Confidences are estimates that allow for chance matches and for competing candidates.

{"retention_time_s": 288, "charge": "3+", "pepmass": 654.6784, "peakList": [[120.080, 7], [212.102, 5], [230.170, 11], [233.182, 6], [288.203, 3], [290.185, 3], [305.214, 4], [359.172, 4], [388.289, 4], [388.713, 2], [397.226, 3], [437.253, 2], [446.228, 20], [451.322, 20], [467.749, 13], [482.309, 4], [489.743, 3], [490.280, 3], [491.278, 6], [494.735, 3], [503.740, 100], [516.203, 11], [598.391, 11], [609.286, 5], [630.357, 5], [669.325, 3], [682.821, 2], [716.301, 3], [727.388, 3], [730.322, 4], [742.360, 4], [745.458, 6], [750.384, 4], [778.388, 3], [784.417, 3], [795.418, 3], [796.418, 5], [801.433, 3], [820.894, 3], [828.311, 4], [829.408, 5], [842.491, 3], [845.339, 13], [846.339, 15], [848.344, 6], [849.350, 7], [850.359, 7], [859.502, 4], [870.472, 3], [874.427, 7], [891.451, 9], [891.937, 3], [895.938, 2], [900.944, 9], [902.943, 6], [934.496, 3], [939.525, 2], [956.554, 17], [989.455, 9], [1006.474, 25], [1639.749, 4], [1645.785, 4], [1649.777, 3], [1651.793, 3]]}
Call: [TMTpro]-ADREDDPNFFK[TMTpro]
Reliability: 0.99
Precursor error: -0.3 ppm
Intensity explained: 60%
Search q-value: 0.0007
Measured neutral mass: 1961.013 Da
Cleavage: one end was not made by the enzyme
Residues the ladder does not order: A1-D2, R3-E4
Annotated peaks:
120.08: F immonium
212.10: internal-PN
305.21: intact tag
359.17: internal-PNF
388.71: b4²⁺
446.23: b5²⁺
451.32: y1
491.28: b2
494.74: b6-H2O²⁺
503.74: b6²⁺
516.20: internal-DRED
598.39: y2
609.29: b8²⁺
630.36: b3-NH3
682.82: b9²⁺
745.46: y3
859.50: y4
874.43: b5-NH3
891.45: b5
939.53: y5-NH3
956.55: y5
989.46: b6-NH3
1006.47: b6

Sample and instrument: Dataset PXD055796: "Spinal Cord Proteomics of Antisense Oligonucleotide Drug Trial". The biological material was derived from Homo sapiens. Sample details: run type: fraction series; material: spinal cord tissue; extract: high-pH reversed-phase peptide fraction; fraction: 60. Enzyme: trypsin. Which instrument and fragmentation? Orbitrap Astral and HCD.